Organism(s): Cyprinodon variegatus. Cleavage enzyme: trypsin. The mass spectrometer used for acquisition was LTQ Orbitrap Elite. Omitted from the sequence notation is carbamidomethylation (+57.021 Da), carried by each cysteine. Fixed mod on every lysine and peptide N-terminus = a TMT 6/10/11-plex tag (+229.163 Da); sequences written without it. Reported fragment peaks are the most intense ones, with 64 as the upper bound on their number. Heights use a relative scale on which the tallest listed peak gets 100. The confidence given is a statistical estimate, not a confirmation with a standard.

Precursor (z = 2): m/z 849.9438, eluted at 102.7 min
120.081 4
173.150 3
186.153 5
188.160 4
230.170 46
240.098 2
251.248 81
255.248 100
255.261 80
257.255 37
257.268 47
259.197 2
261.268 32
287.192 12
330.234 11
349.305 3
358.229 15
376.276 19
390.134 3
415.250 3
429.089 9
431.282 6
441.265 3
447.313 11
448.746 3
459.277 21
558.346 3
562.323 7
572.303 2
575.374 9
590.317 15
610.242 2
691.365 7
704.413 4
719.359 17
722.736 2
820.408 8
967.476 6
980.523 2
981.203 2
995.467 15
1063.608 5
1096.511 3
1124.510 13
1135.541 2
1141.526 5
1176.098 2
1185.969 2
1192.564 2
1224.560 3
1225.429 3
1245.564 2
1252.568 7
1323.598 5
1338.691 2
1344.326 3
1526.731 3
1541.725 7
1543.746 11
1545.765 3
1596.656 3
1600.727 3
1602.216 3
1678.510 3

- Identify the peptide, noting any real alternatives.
  GATMEEFEQAK
P(correct): 99%
Other contenders: none

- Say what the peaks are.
  - y1, 376.276
- y2, 447.313
- y3, 575.374
- y4, 704.413
- y6, 980.523
- b1, 287.192
- b2, 358.229
- b3, 459.277
- b4, 590.317
- b5, 719.359
- b7, 995.467
- b8, 1124.510
- b9, 1252.568
- b10, 1323.598
- y3-NH3, 558.346
- b3-H2O, 441.265
- b4-H2O, 572.303
- a1, 259.197
- a2, 330.234
- a3, 431.282
- a4, 562.323
- a5, 691.365
- a7, 967.476
- a8, 1096.511
- int. MEE, 390.134
- imm F, 120.081
- cleaved tag, 230.170

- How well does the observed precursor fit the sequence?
  Against the calculated m/z of 849.9423, the error is +1.8 ppm.

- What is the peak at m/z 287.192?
  m/z 287.192 represents b1, namely the first residue (G), charge 1+.